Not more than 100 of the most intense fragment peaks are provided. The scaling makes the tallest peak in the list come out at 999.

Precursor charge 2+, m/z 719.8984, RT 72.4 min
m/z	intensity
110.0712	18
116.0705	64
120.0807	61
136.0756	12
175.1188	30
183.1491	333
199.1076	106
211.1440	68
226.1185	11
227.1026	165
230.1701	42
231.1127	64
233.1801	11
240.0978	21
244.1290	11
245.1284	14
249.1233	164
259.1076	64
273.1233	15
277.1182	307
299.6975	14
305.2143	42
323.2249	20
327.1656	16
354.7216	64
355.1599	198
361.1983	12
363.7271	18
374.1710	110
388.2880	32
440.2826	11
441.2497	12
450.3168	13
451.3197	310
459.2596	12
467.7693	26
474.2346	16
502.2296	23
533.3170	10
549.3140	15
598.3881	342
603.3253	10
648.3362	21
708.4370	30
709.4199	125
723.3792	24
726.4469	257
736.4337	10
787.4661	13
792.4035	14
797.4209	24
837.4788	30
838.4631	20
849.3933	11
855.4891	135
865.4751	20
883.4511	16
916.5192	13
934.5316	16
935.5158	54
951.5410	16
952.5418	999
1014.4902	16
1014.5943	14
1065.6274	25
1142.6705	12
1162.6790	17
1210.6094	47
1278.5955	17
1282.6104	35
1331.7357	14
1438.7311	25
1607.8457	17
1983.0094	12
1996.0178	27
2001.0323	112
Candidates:
* EFPIPEQFK[+304.2071], 99%
Elemental formula: C63[13C]7H104N12[15N]2O18
Theoretical neutral mass: 1437.7829 Da
Precursor mass error: -0.4 ppm
Explained intensity: 79%
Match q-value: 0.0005
Protein's organism: Rattus norvegicus
Interpreted peaks:
* 952.54 = y5
* 598.39 = y2
* 183.15 = internal-PI-CO
* 451.32 = y1
* 277.12 = b2
* 726.45 = y3
* 355.16 = internal-PEQ
* 227.10 = internal-PE
* 249.12 = a2
* 855.49 = y4
* 709.42 = y3-NH3
* 374.17 = b3
* 199.11 = internal-PE-CO
* 211.14 = internal-PI
* 259.11 = b2-H2O
* 120.08 = imm(F)
* 935.52 = y5-NH3
* 305.21 = intact tag
* 837.48 = y4-H2O
* 708.44 = y3-H2O
* 467.77 = y5-H2O^2
* 1065.63 = y6
* 502.23 = internal-PEQF
* 838.46 = y4-NH3
* 1162.68 = y7
* 934.53 = y5-H2O
* 245.13 = internal-FP
* 533.32 = y6^2

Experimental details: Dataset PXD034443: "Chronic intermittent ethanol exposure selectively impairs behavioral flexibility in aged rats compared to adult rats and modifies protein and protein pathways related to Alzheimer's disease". Sample source (organism): Rattus norvegicus. Digestion: trypsin. Spectra from Q Exactive HF.